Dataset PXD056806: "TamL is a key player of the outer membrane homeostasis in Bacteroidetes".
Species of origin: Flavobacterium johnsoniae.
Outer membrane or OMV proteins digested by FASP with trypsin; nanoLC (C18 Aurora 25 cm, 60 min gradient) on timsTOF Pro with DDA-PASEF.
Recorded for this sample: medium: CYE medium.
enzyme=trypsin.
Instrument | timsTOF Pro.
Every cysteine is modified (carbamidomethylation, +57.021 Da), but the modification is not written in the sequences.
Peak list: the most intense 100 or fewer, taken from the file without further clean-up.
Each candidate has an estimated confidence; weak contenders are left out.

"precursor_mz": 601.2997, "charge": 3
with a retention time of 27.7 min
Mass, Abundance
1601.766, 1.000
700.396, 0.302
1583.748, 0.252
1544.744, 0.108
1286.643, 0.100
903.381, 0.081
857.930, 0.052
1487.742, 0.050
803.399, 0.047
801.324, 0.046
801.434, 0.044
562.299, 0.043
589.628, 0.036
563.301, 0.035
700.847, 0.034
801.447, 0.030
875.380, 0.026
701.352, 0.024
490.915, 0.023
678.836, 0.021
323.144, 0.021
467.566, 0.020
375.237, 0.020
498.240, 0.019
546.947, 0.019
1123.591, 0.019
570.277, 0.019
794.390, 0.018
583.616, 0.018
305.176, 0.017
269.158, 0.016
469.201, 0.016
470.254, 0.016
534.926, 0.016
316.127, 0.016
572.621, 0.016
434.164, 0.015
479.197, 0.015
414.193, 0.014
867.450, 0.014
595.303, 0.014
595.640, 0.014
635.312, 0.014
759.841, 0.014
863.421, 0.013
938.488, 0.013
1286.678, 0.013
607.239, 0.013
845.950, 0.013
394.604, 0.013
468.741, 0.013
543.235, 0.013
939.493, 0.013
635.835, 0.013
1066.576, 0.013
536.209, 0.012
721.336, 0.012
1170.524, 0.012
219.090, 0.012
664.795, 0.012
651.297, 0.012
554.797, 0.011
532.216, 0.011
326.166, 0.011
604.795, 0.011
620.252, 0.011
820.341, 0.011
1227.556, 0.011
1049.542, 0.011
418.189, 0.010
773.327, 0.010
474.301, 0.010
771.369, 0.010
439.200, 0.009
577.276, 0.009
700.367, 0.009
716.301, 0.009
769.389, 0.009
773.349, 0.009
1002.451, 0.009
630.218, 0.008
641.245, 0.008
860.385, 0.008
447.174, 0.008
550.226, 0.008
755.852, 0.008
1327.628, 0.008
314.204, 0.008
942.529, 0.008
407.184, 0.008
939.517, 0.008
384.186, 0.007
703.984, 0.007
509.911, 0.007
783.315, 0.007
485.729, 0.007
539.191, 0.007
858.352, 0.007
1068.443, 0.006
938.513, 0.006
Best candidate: SIGGSNYGQHTPEVVTR
How sure: confident
Alternative assignments: none in contention
Theoretical neutral mass: 1800.8755 Da | Error: +1.0 ppm | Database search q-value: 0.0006 | Measured neutral mass: 1800.877 Da | Termini: one end was not made by the enzyme | Order not shown by the fragments: P12-E13, V15-R17
Explained peaks: 316.127 (internal GGSN), 323.144 (internal GQH), 375.237 (y3), 384.186 (b5-H2O), 474.301 (y4), 498.240 (b6-H2O), 543.235 (b11-NH3++), 562.299 (y10++), 595.303 (prec-H2O+++), 595.640 (prec-H2O+++ isotope), 635.312 (y11-NH3++), 664.795 (b13++), 700.396 (y6), 700.847 (y12++), 701.352 (y12++ isotope), 801.447 (y7), 857.930 (y16++), 938.488 (y8), 939.493 (y8 isotope), 1049.542 (y9-NH3), 1066.576 (y9), 1123.591 (y10), 1286.643 (y11), 1487.742 (y13), 1544.744 (y14), 1583.748 (y15-H2O), 1601.766 (y15)